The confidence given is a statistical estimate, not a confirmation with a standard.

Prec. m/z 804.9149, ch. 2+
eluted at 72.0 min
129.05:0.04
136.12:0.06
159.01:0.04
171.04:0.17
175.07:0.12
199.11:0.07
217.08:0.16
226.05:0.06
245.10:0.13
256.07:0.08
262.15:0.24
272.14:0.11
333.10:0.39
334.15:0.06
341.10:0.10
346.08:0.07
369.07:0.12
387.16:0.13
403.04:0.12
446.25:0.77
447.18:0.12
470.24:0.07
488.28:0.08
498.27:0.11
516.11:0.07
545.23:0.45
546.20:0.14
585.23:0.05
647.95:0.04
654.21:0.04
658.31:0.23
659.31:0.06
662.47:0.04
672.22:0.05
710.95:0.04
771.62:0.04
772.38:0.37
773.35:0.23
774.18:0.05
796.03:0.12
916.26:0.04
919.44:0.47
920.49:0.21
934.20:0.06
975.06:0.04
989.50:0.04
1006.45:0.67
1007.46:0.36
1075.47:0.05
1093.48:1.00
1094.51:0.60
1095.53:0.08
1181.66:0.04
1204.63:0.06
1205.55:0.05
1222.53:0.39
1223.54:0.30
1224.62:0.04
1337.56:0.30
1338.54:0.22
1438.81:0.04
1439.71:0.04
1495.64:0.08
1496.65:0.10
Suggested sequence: LGTDESSFNLVLASR - very strong
Elemental formula: C69H113N19O25
Calculated monoisotopic mass: 1607.8155 Da
Mass error: -0.2 ppm
Order not fixed by the main ion series: none
Assigned peaks: 171.04 = b2 | 175.07 = y1 | 245.10 = y2-NH3 | 262.15 = y2 | 272.14 = b3 | 333.10 = y3 | 369.07 = b4-H2O | 387.16 = b4 | 446.25 = y4 | 447.18 = y4 M+1 | 488.28 = a5 | 498.27 = b5-H2O | 516.11 = b5 | 545.23 = y5 | 546.20 = y5 M+1 | 585.23 = b6-H2O | 658.31 = y6 | 659.31 = y6 M+1 | 672.22 = b7-H2O | 710.95 = y13-H2O 2+ | 772.38 = y7 | 773.35 = y7 M+1 | 796.03 = parent-H2O 2+ | 919.44 = y8 | 920.49 = y8 M+1 | 934.20 = b9-NH3 | 989.50 = y9-NH3 | 1006.45 = y9 | 1007.46 = y9 M+1 | 1075.47 = y10-H2O | 1093.48 = y10 | 1094.51 = y10 M+1 | 1204.63 = y11-H2O | 1222.53 = y11 | 1223.54 = y11 M+1 | 1337.56 = y12 | 1338.54 = y12 M+1 | 1495.64 = y14

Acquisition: The biological source of the sample is Xenopus laevis. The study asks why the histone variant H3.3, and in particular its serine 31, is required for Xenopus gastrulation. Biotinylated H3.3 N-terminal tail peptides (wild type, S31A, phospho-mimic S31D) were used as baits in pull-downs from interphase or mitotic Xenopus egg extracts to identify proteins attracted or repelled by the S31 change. Sample conditions: material: egg extract; extract: biotinylated H3.3 N-terminal tail peptide pull-down, streptavidin beads. Cleaved with trypsin. Fragment spectra were generated by HCD and measured on Orbitrap Fusion. Fragment tolerance: 0.5 m/z.